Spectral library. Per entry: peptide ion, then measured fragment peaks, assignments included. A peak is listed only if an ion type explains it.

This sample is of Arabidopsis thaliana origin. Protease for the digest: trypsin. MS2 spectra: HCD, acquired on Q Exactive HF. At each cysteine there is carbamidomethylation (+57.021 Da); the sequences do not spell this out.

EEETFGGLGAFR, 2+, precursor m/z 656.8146
(102.055,18) = a1
(120.081,42) = F immonium
(175.119,28) = y1
(231.096,25) = a2
(241.082,31) = b2-H2O
(259.091,20) = b2
(322.187,8) = y2
(370.125,15) = b3-H2O
(393.225,11) = y3
(450.246,31) = y4
(471.171,19) = b4-H2O
(563.327,9) = y5
(620.349,23) = y6
(677.373,100) = y7
(824.443,43) = y8
(925.487,25) = y9
(1054.530,19) = y10
Match probability: 99%

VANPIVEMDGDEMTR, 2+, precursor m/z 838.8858
(143.118,12) = a2
(171.113,34) = b2
(175.119,5) = y1
(183.149,44) = int. PI-CO
(211.144,35) = int. PI
(212.103,5) = int. NP
(285.155,56) = b3
(310.212,27) = int. PIV
(325.188,23) = int. NPI
(365.186,4) = b4-NH3
(382.211,27) = b4
(396.224,4) = int. ANPI
(407.211,5) = y3
(424.256,6) = int. NPIV
(439.255,18) = int. PIVE
(467.297,19) = a5
(478.265,18) = b5-NH3
(495.296,34) = b5
(536.250,21) = y4
(577.335,6) = b6-NH3
(594.363,14) = b6
(696.809,57) = y12++
(708.298,38) = y6
(823.326,62) = y7
(829.882,7) = parent-H2O++
(954.365,58) = y8
(1065.395,5) = y9-H2O
(1083.406,100) = y9
(1182.479,88) = y10
(1295.557,17) = y11
(1392.612,46) = y12
Match probability: 99%

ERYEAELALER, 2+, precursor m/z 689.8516
(136.075,62) = Y immonium
(175.119,82) = y1
(243.135,13) = int. EL
(269.123,26) = b2-NH3
(578.256,17) = b4
(601.364,16) = y5
(625.327,100) = y10++
(680.852,98) = parent-H2O++
(681.345,52) = parent-NH3++
(778.333,16) = b6
(801.442,24) = y7
(1093.550,29) = y9
(1204.588,28) = b10
Match probability: 99%